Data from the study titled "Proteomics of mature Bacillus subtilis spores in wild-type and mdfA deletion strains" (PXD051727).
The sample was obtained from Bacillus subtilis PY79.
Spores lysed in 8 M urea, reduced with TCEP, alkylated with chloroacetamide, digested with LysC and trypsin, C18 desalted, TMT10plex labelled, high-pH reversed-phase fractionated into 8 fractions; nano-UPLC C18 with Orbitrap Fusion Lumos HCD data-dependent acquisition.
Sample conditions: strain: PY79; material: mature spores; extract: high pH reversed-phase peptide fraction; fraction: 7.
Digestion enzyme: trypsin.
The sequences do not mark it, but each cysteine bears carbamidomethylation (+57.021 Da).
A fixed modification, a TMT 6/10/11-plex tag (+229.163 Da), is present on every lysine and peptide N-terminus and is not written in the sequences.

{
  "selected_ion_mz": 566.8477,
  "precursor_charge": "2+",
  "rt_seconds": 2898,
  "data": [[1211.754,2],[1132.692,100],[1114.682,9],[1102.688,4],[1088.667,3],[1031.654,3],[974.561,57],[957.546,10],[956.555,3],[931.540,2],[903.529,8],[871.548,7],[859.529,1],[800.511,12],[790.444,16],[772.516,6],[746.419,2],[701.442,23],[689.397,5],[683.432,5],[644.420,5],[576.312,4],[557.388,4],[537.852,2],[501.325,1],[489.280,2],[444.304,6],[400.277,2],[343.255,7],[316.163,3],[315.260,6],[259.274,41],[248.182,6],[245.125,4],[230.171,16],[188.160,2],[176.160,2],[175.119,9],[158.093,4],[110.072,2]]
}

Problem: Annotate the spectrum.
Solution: 175.119 y1; 489.280 y5; 576.312 y6; 689.397 y7; 790.444 y8; 343.255 b1; 444.304 b2; 557.388 b3; 644.420 b4; 701.442 b5; 800.511 b6; 871.548 b7; 158.093 y1-NH3; 245.125 y2-NH3; 316.163 y3-NH3; 683.432 b5-H2O; 315.260 a1; 772.516 a6; 1132.692 precursor; 230.171 tag ion

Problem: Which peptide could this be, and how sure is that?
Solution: {"LTLSGVASR": 0.99}

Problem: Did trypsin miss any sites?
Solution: No.

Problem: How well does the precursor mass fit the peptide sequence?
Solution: Compared with the calculated m/z (566.8480), the error amounts to -0.5 ppm.

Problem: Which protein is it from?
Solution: Serine-protein kinase RsbW (rsbW, P17904), residues 24 to 32.

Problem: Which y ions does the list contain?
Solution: y1, y5, y6, y7 and y8.